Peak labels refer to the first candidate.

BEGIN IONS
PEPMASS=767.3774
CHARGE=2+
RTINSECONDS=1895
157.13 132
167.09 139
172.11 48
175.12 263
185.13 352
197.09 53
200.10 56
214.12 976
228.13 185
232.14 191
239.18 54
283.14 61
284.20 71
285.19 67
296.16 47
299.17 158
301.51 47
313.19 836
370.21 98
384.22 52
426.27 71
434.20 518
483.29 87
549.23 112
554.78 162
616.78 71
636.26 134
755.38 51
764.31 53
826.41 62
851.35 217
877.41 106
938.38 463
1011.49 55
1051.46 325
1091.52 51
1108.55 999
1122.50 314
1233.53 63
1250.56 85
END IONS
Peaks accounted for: 175.12 y1, 434.20 y4, 549.23 y5, 636.26 y6, 764.31 y7, 851.35 y8, 938.38 y9, 1051.46 y10, 1122.50 y11, 1250.56 y12, 185.13 b2, 284.20 b3, 483.29 b5, 1233.53 y12-NH3, 616.78 y12-H2O^2, 157.13 a2, 172.11 int. QA-CO, 200.10 int. QA, 228.13 int. VQ, 299.17 int. AVQ, 313.19 int. QAL, 370.21 int. AVQA
Candidates, best first: {"LAVQALSSQSN[Deamidated]GSDR": 0.99}
Mods: deamidation on N11
Chemical formula: C61H104N20O26
Theoretical neutral mass: 1532.7431 Da
Precursor error: -1.8 ppm
Intensity explained: 59%
Cleavages seen: 11 of 14
Residues the ladder does not order: L1-A2, G12-D14

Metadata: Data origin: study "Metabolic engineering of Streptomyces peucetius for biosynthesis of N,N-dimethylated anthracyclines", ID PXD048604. Sample origin: Streptomyces peucetius subsp. caesius. Enzymatic digestion was performed using trypsin. Mass spectrometer Q Exactive HF, fragmentation HCD.